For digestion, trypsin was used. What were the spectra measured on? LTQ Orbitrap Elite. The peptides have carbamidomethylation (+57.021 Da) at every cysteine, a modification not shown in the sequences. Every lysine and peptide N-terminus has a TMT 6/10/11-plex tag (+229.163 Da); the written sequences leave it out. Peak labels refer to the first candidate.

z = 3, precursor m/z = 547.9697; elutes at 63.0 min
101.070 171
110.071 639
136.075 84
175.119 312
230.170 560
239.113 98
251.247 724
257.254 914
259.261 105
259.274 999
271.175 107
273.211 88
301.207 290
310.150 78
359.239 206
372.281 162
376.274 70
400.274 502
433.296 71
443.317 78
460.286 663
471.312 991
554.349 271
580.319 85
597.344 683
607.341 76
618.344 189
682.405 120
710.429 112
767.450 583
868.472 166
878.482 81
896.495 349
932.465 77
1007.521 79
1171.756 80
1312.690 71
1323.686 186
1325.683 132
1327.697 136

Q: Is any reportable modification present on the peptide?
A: Yes, list oxidation on M4.

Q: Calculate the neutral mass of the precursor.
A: Computed: 1640.887 Da. Method: (m/z − 1.00728) × 3.

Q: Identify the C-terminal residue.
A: That is arginine (R).

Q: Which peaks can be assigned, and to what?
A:
175.119 y1+
359.239 y3+
460.286 y4+
597.344 y5+
710.429 y6+
767.450 y7+
896.495 y8+
301.207 b1+
400.274 b2+
471.312 b3+
618.344 b4+
932.465 b7+
271.175 y2-NH3+
580.319 y5-NH3+
878.482 y8-H2O+
1007.521 y9-NH3+
1323.686 y12-H2O+
554.349 b4-CH4SO+
682.405 b5-CH4SO+
868.472 b7-CH4SO+
273.211 a1+
372.281 a2+
443.317 a3+
239.113 HT internal
310.150 HTA internal
101.070 Q immonium
110.071 H immonium
230.170 intact tag

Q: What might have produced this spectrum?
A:
* AVAM[+15.9949]QEGLHTAIR | confident

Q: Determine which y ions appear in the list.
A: y1, y3, y4, y5, y6, y7 and y8.

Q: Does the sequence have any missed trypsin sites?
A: No site was missed.

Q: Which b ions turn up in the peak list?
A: b1, b2, b3, b4 and b7.

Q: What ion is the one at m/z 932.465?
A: m/z 932.465 is identified as b7+, representing the first 7 residues (AVAMQEG), charge 1+.